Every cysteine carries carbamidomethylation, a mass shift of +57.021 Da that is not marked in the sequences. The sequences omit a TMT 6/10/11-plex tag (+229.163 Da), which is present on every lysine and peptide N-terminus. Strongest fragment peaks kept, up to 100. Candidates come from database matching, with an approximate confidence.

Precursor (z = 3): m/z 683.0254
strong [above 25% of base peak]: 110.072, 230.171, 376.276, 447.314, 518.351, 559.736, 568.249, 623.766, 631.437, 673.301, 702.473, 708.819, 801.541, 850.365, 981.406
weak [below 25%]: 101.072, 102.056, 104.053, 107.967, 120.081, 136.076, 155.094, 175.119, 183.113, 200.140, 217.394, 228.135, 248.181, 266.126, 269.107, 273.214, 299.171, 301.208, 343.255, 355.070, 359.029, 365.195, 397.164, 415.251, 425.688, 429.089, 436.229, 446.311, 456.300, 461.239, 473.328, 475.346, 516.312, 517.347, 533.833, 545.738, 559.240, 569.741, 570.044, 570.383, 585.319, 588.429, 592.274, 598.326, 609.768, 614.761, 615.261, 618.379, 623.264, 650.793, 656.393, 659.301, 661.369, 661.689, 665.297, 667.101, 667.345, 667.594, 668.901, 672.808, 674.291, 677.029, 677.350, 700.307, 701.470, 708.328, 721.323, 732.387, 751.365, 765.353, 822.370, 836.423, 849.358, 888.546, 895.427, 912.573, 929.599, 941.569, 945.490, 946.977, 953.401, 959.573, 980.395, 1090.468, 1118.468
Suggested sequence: ACMEEMHQVAIAAK
Confidence in the match: 0.99
Other candidates: none found
Calculated monoisotopic mass: 2046.0466 Da; Error: +3.8 ppm; Bonds covered: 13 of 13; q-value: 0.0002; Neutral mass: 2046.054 Da; Residues whose order the peaks leave open: none
Ions assigned:
376.28  y1 +K
447.31  y2 +A
518.35  y3 +A
631.44  y4 +I
702.47  y5 +A
801.54  y6 +V
929.60  y7 +Q
533.83  y8++ +H
301.21  b1 +A
461.24  b2 +C
592.27  b3 +M
721.32  b4 +E
850.37  b5 +E
981.41  b6 +M
1118.47  b7 +H
559.74  b7++
623.77  b8++ +Q
673.30  b9++ +V
708.82  b10++ +A
765.35  b11++ +I
912.57  y7-NH3
614.76  b8-H2O++
700.31  b10-NH3++
273.21  a1
822.37  a5
1090.47  a7
677.35  prec-NH3+++
200.14  internal-QV-CO
228.14  internal-QV
266.13  internal-HQ
269.11  internal-MH
299.17  internal-QVA
365.20  internal-HQV
397.16  internal-MHQ
436.23  internal-HQVA
101.07  Q immonium
102.06  E immonium
104.05  M immonium
110.07  H immonium
230.17  whole tag
615.26  b8-H2O++ iso1

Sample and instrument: Species sampled: Rattus norvegicus. Recorded for this sample: material: adenohypophysis; multiplexed conditions: negative control and GnRH (gonadorelin) treated. Cleavage enzyme: trypsin. Fragmentation was carried out by HCD, with Q Exactive HF as the instrument.